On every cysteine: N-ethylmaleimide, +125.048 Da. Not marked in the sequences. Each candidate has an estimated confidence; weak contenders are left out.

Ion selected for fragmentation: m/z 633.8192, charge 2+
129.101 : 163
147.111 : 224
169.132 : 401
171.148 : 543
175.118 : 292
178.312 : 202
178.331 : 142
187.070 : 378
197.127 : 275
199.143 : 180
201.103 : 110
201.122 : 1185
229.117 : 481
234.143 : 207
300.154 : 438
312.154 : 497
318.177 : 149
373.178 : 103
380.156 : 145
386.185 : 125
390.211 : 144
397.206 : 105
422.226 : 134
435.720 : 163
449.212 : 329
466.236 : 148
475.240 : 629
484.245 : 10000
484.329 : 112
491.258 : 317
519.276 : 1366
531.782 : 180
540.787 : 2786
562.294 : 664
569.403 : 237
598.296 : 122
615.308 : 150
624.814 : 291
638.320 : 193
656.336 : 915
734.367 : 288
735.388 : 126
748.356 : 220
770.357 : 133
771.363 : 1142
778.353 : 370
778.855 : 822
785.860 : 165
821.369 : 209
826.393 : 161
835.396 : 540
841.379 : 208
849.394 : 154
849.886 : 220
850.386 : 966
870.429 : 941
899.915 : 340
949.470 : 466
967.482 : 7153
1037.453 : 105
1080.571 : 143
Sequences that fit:
1. ADIPVDHPSTSK	very high, 99%
Formula: C54H87N15O20 | Monoisotopic mass: 1265.6252 Da | Precursor mass error: -1.1 ppm | Backbone bonds with an ion: 10 of 11 | Observed mass: 1265.624 Da | Cleavage: one end was not made by the enzyme | Stretches of unproven order: S9-T10
Peak identities: y1-H2O (129.101) | y1 (147.111) | int PV-CO (169.132) | b2 (187.070) | int PV (197.127) | int DI-CO (201.122) | int DI (229.117) | y2 (234.143) | b3 (300.154) | int PVD (312.154) | y7^2 (386.185) | b4 (397.206) | y4 (422.226) | y8^2 (435.720) | int PVDH (449.212) | y9-H2O^2 (475.240) | y9^2 (484.245) | y5 (519.276) | y10-H2O^2 (531.782) | y10^2 (540.787) | y11^2 (598.296) | parent-H2O^2 (624.814) | y6-H2O (638.320) | y6 (656.336) | b7 (748.356) | y7 (771.363) | y8 (870.429) | y9-H2O (949.470) | y9 (967.482) | y10 (1080.571)

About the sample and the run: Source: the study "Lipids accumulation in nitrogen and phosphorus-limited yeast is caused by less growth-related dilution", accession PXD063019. The study covers Yarrowia lipolytica and Rhodotorula toruloides. Experimental condition: strain: IFO0880; material: cells; method: label-free data-dependent acquisition, Orbitrap Fusion Lumos. Digestion: trypsin. How were the ions fragmented? By HCD.